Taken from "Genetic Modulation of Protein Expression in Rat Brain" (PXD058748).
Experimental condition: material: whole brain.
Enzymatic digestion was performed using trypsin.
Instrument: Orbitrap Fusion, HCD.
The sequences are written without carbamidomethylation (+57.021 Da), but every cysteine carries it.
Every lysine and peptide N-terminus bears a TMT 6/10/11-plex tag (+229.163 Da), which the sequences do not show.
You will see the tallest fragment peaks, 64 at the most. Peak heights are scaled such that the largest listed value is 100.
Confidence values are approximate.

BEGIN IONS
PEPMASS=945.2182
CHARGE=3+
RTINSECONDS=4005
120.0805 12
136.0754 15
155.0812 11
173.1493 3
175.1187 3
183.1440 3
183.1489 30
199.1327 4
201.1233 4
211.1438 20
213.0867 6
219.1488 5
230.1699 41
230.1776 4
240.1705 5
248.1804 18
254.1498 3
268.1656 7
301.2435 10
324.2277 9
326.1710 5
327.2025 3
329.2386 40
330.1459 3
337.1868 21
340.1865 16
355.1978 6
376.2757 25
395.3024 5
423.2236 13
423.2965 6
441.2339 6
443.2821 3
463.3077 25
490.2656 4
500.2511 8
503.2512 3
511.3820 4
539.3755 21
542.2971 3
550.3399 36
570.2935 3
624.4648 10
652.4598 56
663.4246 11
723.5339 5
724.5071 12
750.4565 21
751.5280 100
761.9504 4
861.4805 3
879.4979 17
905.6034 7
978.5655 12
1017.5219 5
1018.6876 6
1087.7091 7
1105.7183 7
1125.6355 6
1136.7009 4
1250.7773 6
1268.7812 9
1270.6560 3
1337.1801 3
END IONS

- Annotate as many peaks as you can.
  376.28 is y1, 463.31 is y2, 550.34 is y3, 663.42 is y4, 750.46 is y5, 879.50 is y6, 978.57 is y7, 1125.64 is y8, 329.24 is b1, 539.38 is b3, 652.46 is b4, 751.53 is b5, 905.60 is b7, 1018.69 is b8, 1105.72 is b9, 1268.78 is b10, 861.48 is y6-H2O, 1087.71 is b9-H2O, 1250.78 is b10-H2O, 301.24 is a1, 511.38 is a3, 624.46 is a4, 723.53 is a5, 155.08 is internal PG, 183.15 is internal PL-CO, 201.12 is internal LS, 211.14 is internal PL, 254.15 is internal VPG, 268.17 is internal PGL, 324.23 is internal PLL, 340.19 is internal PLE, 355.20 is internal PGLS, 423.30 is internal PLLV, 441.23 is internal PLET, 503.25 is internal YPLE, 120.08 is imm. F, 136.08 is imm. Y, 230.17 is whole tag

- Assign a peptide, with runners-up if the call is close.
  {"VPLLVPGLSYPLETFVESLSSK": "confident, 99%"}

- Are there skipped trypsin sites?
  No.

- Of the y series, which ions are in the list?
  y1, y2, y3, y4, y5, y6, y7 and y8.

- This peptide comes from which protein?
  BBSome complex member BBS1 (Bbs1, A6HZ05), residues 538 to 559.